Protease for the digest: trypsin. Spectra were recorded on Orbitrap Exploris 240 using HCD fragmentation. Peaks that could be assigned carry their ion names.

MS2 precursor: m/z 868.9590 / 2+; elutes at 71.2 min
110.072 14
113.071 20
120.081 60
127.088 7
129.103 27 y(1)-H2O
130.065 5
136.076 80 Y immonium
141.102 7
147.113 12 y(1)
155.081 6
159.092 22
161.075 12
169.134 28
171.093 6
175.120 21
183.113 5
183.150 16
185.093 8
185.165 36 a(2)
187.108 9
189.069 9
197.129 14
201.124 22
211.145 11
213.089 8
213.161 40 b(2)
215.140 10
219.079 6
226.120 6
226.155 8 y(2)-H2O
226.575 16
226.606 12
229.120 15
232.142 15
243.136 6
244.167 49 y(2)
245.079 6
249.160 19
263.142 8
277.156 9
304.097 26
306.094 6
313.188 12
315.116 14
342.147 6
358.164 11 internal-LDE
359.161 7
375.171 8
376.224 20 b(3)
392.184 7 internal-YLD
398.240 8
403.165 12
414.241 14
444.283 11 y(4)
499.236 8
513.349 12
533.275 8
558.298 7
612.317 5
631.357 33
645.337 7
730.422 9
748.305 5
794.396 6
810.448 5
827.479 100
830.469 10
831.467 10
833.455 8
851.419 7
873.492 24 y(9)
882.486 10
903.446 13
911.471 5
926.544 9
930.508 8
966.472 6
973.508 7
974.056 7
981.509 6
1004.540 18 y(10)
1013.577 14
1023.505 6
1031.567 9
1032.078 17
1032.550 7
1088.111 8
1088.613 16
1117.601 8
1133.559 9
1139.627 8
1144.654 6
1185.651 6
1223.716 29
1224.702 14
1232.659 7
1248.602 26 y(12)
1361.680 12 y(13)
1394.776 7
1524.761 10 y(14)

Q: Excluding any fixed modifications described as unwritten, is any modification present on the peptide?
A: No.

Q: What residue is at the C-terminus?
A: K, that is, lysine.

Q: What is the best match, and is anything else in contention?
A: LVYLDEMGGMAISIPK
Probability correct: 99%

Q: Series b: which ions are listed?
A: b2 and b3.

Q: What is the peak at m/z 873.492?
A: mz=873.492; ion=y(9); description=the last 9 residues (GGMAISIPK), charge 1+